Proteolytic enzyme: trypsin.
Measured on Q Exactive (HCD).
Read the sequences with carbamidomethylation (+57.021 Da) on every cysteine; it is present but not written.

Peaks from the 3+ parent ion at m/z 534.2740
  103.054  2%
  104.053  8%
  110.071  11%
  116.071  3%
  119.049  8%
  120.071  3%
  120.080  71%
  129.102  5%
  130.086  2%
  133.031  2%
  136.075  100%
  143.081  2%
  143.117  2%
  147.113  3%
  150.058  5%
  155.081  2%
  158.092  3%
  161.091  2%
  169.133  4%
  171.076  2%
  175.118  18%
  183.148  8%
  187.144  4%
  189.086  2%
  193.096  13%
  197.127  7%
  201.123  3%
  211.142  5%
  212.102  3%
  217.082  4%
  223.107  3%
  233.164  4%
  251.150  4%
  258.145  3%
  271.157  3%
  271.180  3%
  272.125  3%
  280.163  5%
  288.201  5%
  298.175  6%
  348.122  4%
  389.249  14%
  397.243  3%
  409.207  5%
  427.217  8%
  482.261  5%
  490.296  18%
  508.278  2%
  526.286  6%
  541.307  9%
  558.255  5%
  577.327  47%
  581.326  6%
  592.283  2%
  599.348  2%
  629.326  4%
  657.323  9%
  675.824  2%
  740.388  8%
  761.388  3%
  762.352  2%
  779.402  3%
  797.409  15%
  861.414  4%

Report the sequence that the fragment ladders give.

The precursor, m/z 534.2740 with charge state 3+, has neutral mass 1599.800 Da.

y ladder, starting at 19.018 for water plus a proton, read from the C-terminus:
y1 175.118: +156.100 = R
y2 288.201: +113.083 = L/I
y3 389.249: +101.048 = T
y4 490.296: +101.047 = T
y5 577.327: +87.031 = S
y6 740.388: +163.061 = Y
y7 797.409: +57.021 = G
Final y -> MH+: 803.40 = a stretch that the mass alone does not identify

b series | from N-terminus | start H+ (1.007):
b2 197.127: +196.120 = a gap consistent with P + V
b4 397.243: +200.116 = a gap consistent with L/I + S, or T + V
b5 526.286: +129.043 = E
b6 657.323: +131.037 = M
b8 861.414: +204.091 = a gap consistent with F + G

Between the cleavages of b 657.323 and y 797.409, by the precursor mass: 147.08 = F

Reading, N- to C-terminus: [gap 196.120][gap 200.116]EMFGYSTTLR (unresolved stretches are given as masses). Any L could be I.

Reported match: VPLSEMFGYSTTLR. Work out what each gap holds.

196.120: VP, 196.121 by calculation
200.116: LS, 200.116 by calculation
Total: 1599.797 Da calculated, 1599.800 Da from the precursor.

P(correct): 99%
Identified fragments: 175.118 = y1; 288.201 = y2; 389.249 = y3; 490.296 = y4; 577.327 = y5; 740.388 = y6; 797.409 = y7; 197.127 = b2; 397.243 = b4; 526.286 = b5; 657.323 = b6; 861.414 = b8; 158.092 = y1-NH3; 280.163 = y5-H2O++; 779.402 = y7-H2O; 508.278 = b5-H2O; 169.133 = a2; 629.326 = a6; 161.091 = int(ST-CO); 171.076 = int(ST-H2O); 183.148 = int(PL-CO); 189.086 = int(ST); 201.123 = int(LS); 211.142 = int(PL); 217.082 = int(SE); 298.175 = int(PLS); 348.122 = int(SEM); 427.217 = int(PLSE); 558.255 = int(PLSEM); 104.053 = imm. M; 120.080 = imm. F; 136.075 = imm. Y